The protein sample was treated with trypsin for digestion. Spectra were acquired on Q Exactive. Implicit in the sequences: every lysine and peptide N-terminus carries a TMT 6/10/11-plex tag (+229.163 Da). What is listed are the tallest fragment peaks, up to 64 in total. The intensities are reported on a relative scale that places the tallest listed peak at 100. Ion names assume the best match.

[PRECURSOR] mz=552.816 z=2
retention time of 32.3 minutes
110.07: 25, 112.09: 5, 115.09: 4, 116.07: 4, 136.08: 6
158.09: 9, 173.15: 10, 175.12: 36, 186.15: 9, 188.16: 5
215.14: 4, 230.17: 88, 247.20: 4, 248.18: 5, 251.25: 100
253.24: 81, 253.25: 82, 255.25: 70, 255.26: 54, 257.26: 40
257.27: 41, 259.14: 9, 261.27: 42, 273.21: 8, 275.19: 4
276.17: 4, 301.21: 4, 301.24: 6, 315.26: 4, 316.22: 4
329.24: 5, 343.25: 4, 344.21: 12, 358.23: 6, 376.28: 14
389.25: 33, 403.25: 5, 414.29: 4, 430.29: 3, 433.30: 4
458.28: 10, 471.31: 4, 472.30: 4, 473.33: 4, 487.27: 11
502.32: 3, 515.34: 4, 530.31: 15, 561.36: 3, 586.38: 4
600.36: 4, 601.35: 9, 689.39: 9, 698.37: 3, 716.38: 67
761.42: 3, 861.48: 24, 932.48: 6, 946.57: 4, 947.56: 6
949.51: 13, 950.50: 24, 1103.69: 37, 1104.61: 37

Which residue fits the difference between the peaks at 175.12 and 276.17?
The peaks are 101.05 apart, matching threonine (T) with residue mass 101.05.

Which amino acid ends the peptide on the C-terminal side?
Arginine, symbol R.

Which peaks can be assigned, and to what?
Imm-R-NH3 112.09
y1-NH3+ 158.09
y1+ 175.12
whole tag 230.17
y2-NH3+ 259.14
y2+ 276.17
a1+ 316.22
b1+ 344.21
y3+ 389.25
a2+ 403.25
a3+ 502.32
b3+ 530.31
b4+ 601.35
b5-H2O+ 698.37
b5+ 716.38
y7+ 761.42

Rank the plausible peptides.
* NSVADLTR: 99%